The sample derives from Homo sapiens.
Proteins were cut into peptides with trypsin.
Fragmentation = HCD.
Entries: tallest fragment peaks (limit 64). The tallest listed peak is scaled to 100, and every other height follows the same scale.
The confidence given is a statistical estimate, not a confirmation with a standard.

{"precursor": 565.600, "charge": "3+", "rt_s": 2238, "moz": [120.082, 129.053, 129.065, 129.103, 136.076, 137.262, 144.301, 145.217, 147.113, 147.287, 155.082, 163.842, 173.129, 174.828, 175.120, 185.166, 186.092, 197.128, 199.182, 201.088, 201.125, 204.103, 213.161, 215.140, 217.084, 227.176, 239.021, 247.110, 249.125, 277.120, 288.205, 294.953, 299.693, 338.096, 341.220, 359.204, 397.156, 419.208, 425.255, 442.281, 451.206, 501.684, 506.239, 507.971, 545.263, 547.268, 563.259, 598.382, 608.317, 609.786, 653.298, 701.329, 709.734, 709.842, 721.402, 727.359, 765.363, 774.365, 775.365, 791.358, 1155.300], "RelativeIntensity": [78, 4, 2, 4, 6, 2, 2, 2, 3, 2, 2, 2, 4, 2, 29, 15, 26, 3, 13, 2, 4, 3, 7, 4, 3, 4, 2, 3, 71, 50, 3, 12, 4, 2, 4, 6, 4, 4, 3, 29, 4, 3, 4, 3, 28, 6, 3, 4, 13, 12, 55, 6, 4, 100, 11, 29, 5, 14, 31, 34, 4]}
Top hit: FELSEN(+0.98)C(+57.02)SERPGLR, probability 99%
Mods: deamidation on N6 and carbamidomethylation on C7; Chemical formula: C70H111N21O26S; Monoisotopic mass: 1693.7730 Da; Share of listed intensity explained: 63%; Taxon: Homo sapiens; Neutral mass: 1693.778 Da
Annotated peaks: 120.08: imm. F, 155.08: PG internal, 173.13: LS-CO internal, 175.12: y1+, 201.13: LS internal, 217.08: SE internal, 249.13: a2+, 277.12: b2+, 288.21: y2+, 299.69: y5++, 425.26: y4-NH3+, 442.28: y4+, 545.26: y9++, 598.38: y5+, 609.79: y10++, 653.30: y11++, 701.33: y12-NH3++, 709.84: y12++, 765.36: y13-H2O++, 774.37: y13++